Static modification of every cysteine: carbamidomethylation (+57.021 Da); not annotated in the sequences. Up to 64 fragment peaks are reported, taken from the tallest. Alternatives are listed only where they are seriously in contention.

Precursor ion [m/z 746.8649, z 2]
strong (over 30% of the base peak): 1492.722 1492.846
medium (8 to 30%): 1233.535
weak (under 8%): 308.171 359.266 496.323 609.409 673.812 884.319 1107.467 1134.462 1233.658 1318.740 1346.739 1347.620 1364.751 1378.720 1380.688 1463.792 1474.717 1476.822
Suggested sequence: HAVEGDCDIHVLK
Reliability: 90%
Modified residues: only the fixed ones | Formula: C63H101N19O21S | Share of listed intensity explained: 38% | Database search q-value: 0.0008 | Protein match: Alpha-2-HS-glycoprotein (AHSG, P12763) | Location: 108-120 | Taxon: Bos taurus | Precursor neutral mass: 1491.715 Da | Cleavage: one end was not made by the enzyme | Order not fixed by the main ion series: H1-V3, E4-D8
Annotated peaks:
359.266 → y3
496.323 → y4
609.409 → y5
308.171 → b3
884.319 → b8
1134.462 → b10
1233.535 → b11
673.812 → b12++
1492.722 → parent

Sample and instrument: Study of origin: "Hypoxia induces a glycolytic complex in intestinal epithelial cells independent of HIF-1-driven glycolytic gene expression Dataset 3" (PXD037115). The sample derives from Homo sapiens. The sample: strain: Caco-2; material: cells. Protease: trypsin. Mass spectrometer used: Q Exactive. Fragment m/z values are singly charged equivalents where a charge could be assigned, and as recorded otherwise.